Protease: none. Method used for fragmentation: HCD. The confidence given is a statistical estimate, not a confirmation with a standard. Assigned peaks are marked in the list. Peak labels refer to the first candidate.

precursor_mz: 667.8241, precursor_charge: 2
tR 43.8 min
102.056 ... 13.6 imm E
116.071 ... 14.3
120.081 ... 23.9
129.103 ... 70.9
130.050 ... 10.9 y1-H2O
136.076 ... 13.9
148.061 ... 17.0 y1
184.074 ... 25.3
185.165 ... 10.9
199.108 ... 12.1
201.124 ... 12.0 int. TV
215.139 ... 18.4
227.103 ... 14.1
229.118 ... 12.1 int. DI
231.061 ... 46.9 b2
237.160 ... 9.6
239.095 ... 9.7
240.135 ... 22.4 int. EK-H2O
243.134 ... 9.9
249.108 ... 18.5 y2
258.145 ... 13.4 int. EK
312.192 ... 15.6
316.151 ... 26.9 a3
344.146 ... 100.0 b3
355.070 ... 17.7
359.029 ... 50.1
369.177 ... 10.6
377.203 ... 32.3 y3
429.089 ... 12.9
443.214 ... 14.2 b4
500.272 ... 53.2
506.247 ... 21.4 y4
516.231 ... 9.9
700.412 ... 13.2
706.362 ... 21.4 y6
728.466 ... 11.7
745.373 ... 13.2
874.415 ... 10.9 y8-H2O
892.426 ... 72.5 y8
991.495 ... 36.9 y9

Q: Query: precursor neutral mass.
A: Neutral mass = 2 × (m/z − 1.00728) = 1333.634 Da.

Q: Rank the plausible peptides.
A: DDIVGETVEKTE
Chance of being right: 0.99

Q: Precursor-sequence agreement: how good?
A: Calc. m/z 667.8197, error +6.5 ppm.

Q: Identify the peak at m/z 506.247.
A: The annotation at m/z 506.247 is y4, which stands for the last 4 residues (EKTE), charge 1+.